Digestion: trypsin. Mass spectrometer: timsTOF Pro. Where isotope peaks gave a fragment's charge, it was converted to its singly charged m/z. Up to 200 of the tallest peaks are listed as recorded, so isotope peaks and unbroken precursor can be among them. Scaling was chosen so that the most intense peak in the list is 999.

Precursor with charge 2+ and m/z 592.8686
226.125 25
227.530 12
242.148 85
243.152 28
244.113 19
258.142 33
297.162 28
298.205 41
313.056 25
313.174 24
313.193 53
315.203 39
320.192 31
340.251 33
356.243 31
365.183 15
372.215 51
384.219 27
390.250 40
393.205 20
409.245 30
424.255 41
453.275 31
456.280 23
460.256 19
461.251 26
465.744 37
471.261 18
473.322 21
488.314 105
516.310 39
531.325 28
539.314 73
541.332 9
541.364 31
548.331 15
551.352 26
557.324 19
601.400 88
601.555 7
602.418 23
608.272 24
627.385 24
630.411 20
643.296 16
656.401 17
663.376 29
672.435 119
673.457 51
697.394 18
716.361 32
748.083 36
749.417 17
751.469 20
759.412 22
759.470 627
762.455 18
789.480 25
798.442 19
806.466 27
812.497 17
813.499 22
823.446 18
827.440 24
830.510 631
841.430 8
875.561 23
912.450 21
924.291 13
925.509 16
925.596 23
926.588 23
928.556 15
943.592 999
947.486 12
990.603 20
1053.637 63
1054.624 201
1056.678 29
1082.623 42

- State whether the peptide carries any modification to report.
  No reportable modification.

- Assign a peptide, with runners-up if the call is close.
  LQLASAIVTLR
Chance of being right: 99%
Runners-up: none

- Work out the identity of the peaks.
  943.592 y9, 830.510 y8, 759.470 y7, 1054.624 y10-NH3, 672.435 y6, 488.314 y4, 601.400 y5, 242.148 b2, 1053.637 y10-H2O, 409.245 b4-NH3, 243.152 b2 isotope, 812.497 y8-H2O

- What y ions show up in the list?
  y4, y5, y6, y7, y8 and y9.

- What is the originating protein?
  Nuclear pore membrane glycoprotein 210-like (Nup210l, Q9D2F7), residues 1022 to 1032.